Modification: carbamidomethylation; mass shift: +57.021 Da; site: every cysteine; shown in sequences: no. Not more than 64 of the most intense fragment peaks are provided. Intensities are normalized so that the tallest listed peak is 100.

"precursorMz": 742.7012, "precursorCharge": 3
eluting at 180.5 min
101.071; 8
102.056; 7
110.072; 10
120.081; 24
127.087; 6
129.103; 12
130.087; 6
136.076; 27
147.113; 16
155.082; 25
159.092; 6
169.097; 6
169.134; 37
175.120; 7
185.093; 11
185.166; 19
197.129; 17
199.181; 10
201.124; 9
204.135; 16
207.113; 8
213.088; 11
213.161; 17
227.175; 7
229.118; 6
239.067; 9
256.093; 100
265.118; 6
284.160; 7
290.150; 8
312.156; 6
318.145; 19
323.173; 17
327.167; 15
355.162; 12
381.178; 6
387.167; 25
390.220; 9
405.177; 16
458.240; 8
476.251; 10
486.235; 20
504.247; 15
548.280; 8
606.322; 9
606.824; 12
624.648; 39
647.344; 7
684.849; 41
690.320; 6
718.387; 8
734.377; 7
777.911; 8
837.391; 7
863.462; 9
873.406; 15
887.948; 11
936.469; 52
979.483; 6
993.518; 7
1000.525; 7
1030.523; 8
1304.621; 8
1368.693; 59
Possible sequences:
#1 (carb)-DPVPGYSVPAAEHSTITAWGK [99%]
PTMs: carbamylation on the N-terminus | Chemical formula: C100H148N26O32 | Precursor error: +2.9 ppm | Protein: Nicotinamide phosphoribosyltransferase (NAMPT, P43490) | Location: 235-255 | Species: Homo sapiens
Peak labels:
101.071; 8 (?)
102.056; 7 (Imm-E)
110.072; 10 (Imm-H)
120.081; 24 (?)
127.087; 6 (int PG-CO)
129.103; 12 (y1-H2O)
130.087; 6 (y1-NH3)
136.076; 27 (Imm-Y)
147.113; 16 (y1)
155.082; 25 (int PG)
159.092; 6 (Imm-W)
169.097; 6 (int PA)
169.134; 37 (int PV-CO)
175.120; 7 (?)
185.093; 11 (?)
185.166; 19 (?)
197.129; 17 (int PV)
199.181; 10 (?)
201.124; 9 (?)
204.135; 16 (y2)
207.113; 8 (?)
213.088; 11 (?)
213.161; 17 (?)
227.175; 7 (?)
229.118; 6 (?)
239.067; 9 (?)
256.093; 100 (b2)
265.118; 6 (?)
284.160; 7 (int SVP)
290.150; 8 (?)
312.156; 6 (?)
318.145; 19 (int PGY)
323.173; 17 (?)
327.167; 15 (a3)
355.162; 12 (b3)
381.178; 6 (?)
387.167; 25 (?)
390.220; 9 (y3)
405.177; 16 (int PGYS)
458.240; 8 (?)
476.251; 10 (?)
486.235; 20 (?)
504.247; 15 (int PGYSV)
548.280; 8 (?)
606.322; 9 (?)
606.824; 12 (?)
624.648; 39 (y18+++)
647.344; 7 (?)
684.849; 41 (y13++)
690.320; 6 (?)
718.387; 8 (?)
734.377; 7 (y14++)
777.911; 8 (y15++)
837.391; 7 (?)
863.462; 9 (y8)
873.406; 15 (?)
887.948; 11 (y17++)
936.469; 52 (y18++)
979.483; 6 (?)
993.518; 7 (?)
1000.525; 7 (y9)
1030.523; 8 (?)
1304.621; 8 (?)
1368.693; 59 (y13)

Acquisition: This one is from Homo sapiens. Sample details: material: cell line; strain: IGROV1. Digestion of the proteins employed trypsin. The experiment used HCD for fragmentation.